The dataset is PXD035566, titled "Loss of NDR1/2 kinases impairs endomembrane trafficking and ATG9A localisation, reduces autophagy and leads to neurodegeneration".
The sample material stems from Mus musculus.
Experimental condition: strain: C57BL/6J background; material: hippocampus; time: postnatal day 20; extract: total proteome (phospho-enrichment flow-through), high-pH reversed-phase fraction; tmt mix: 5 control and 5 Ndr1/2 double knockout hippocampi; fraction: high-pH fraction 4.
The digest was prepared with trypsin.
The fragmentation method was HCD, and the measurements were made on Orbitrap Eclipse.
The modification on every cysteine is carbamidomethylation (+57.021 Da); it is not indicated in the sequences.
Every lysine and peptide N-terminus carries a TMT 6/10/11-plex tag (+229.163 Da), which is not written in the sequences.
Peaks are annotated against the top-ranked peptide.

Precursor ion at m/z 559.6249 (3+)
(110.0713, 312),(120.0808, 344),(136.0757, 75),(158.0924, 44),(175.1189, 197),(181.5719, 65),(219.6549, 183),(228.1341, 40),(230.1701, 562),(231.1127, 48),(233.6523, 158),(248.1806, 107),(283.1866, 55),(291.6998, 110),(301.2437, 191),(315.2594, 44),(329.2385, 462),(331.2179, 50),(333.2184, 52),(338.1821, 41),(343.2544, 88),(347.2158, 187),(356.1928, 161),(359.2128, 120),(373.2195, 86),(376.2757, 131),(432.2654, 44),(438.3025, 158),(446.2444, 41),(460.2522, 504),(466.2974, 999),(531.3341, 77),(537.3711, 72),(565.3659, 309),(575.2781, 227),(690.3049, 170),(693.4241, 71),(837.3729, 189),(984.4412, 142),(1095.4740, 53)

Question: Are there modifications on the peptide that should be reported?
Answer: No, none to report.

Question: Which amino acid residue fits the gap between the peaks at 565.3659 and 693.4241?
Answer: The step is 128.0582; glutamine (Q) has residue mass 128.0586 and matches it.

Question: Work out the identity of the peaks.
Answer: 175.1189 (y1), 373.2195 (y3), 460.2522 (y4), 575.2781 (y5), 690.3049 (y6), 837.3729 (y7), 984.4412 (y8), 329.2385 (b1), 466.2974 (b2), 233.6523 (b2²⁺), 565.3659 (b3), 283.1866 (b3²⁺), 693.4241 (b4), 347.2158 (b4²⁺), 158.0924 (y1-NH3), 356.1928 (y3-NH3), 1095.4740 (y9-NH3), 301.2437 (a1), 438.3025 (a2), 537.3711 (a3), 228.1341 (internal VQ), 110.0713 (H immonium), 120.0808 (F immonium), 230.1701 (tag ion)

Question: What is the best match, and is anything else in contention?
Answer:
* VHVQFFDDSPTR, 0.99